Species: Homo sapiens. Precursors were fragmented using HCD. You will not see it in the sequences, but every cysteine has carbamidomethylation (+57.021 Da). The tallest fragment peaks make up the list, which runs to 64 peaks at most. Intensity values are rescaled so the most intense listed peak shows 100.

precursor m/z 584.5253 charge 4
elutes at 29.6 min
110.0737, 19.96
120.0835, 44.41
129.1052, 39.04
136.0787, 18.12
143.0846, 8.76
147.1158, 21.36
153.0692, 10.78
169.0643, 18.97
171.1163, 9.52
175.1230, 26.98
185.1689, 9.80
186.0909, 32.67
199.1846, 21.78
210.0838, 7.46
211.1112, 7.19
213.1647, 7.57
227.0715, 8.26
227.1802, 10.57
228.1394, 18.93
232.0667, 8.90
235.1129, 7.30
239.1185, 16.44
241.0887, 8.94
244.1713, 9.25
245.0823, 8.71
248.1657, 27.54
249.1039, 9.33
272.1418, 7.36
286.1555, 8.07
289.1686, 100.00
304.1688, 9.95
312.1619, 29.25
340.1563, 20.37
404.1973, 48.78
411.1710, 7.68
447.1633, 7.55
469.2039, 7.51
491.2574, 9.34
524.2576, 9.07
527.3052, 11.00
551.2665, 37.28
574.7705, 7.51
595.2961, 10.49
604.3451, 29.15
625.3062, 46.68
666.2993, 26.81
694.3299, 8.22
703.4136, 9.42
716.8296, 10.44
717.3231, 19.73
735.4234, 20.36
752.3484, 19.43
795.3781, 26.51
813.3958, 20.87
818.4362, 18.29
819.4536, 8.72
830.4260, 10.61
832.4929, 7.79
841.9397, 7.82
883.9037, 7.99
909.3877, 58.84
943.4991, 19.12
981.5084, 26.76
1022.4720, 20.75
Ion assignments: 551.2665 -> y4, 909.3877 -> y8, 1022.4720 -> y9, 304.1688 -> b2, 286.1555 -> b2-H2O, 943.4991 -> b9-NH3, 883.9037 -> b17-H2O²⁺, 110.0737 -> imm H, 120.0835 -> imm F
Matches:
1. (+43.01)-IFEVKATAGDTHLGGEDFDNR - 0.60
Precursor neutral mass: 2334.072 Da